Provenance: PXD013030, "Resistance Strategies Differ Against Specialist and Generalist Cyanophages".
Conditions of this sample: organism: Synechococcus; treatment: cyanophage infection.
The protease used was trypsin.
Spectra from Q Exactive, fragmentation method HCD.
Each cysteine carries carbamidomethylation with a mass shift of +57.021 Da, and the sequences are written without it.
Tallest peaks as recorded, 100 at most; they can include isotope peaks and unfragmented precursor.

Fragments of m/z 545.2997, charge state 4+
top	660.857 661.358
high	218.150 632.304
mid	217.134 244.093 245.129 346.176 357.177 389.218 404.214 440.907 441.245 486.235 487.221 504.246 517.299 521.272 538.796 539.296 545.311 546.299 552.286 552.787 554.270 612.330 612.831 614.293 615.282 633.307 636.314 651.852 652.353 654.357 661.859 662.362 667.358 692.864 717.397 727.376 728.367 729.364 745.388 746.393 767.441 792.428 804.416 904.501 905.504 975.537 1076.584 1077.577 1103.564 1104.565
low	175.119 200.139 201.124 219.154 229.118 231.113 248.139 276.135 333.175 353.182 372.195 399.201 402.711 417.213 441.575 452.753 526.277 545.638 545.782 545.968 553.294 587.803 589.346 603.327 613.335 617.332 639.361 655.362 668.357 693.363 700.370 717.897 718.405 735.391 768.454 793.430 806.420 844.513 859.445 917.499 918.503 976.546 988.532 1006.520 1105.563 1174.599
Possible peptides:
1) QFLDQILPFTAHLHLADAK, probability 99%
Mods: none | Calculated mass: 2177.1633 Da | Precursor mass error: +2.9 ppm | Matched intensity: 76% | Bond coverage: 16 of 18 | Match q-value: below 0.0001 | Order not shown by the fragments: Q1-F2, A18-K19
Annotated peaks: 200.139 y_2-H2O, 201.124 y_2-NH3, 217.134 int(PF-CO), 218.150 y_2, 219.154 y_2 13C, 229.118 int(LD), 244.093 int(DQ), 245.129 int(PF), 248.139 a_2, 276.135 b_2, 333.175 y_3, 346.176 int(PFT), 357.177 int(LDQ), 372.195 b_3-NH3, 389.218 b_3, 404.214 y_4, 417.213 int(PFTA), 440.907 y_12^3, 441.245 y_12^3 13C, 441.575 y_12^3 13C2, 452.753 y_8^2, 486.235 b_4-H2O, 487.221 b_4-NH3, 504.246 b_4, 517.299 y_5, 538.796 y_10^2, 539.296 y_10^2 13C, 554.270 int(PFTAH), 603.327 y_11-H2O^2, 612.330 y_11^2, 612.831 y_11^2 13C, 613.335 y_11^2 13C2, 614.293 b_5-H2O, 615.282 b_5-NH3, 632.304 b_5, 633.307 b_5 13C, 651.852 y_12-H2O^2, 652.353 y_12-H2O^2 13C, 654.357 y_6, 655.362 y_6 13C, 660.857 y_12^2, 661.358 y_12^2 13C, 661.859 y_12^2 13C2, 662.362 y_12^2 13C3, 667.358 int(PFTAHL), 668.357 int(PFTAHL) 13C, 717.397 y_13^2, 717.897 y_13^2 13C, 718.405 y_13^2 13C2, 727.376 b_6-H2O, 728.367 b_6-NH3, 729.364 b_6-NH3 13C, 745.388 b_6, 746.393 b_6 13C, 767.441 y_7, 904.501 y_8, 905.504 y_8 13C, 975.537 y_9, 976.546 y_9 13C, 1076.584 y_10